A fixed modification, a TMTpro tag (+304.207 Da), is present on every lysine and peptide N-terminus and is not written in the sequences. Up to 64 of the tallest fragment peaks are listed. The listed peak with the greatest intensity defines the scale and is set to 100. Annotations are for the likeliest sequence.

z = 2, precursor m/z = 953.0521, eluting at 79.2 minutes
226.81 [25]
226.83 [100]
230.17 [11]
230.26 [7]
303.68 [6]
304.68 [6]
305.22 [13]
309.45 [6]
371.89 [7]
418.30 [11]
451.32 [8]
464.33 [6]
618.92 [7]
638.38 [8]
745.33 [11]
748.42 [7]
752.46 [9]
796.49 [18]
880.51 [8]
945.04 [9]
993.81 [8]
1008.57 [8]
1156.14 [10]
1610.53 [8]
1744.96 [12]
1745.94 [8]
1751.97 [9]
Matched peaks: y1+ at 451.32 | y4+ at 796.49 | b1+ at 418.30 | b3+ at 638.38 | b5+ at 880.51 | b6+ at 1008.57 | cleaved tag at 305.22
Match: LGYLEQTPTFK
Confidence: confident, 99%
Alternatives: none close
Modified residues: only the fixed ones
Elemental formula: C77[13C]14H143N15[15N]4O24
Calculated monoisotopic mass: 1904.0904 Da
Error: -0.4 ppm
Matched intensity: 21%
Bonds covered: 6 of 10
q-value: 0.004
Source protein: ABC transporter ATP-binding protein (Bd0995, Q6MP69)
Location: 68-78
Organism: Bdellovibrio bacteriovorus
Measured neutral mass: 1904.090 Da

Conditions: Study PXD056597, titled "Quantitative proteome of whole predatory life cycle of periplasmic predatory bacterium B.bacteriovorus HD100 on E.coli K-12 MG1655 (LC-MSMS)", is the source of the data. Sample from Bdellovibrio bacteriovorus HD100. Cell pellets boiled in SDS/DTT, SP3 cleanup, trypsin digestion, TMTpro 18-plex labelling with pooled reference, high-pH reversed-phase prefractionation into 9 pools, nano-LC C18 DDA on Orbitrap with HCD. The sample: strain: HD100 and K-12 MG1655; material: cell pellet; genotype: wild type; medium: Ca/HEPES buffer. Digestion: trypsin. Measured on Orbitrap Fusion Lumos.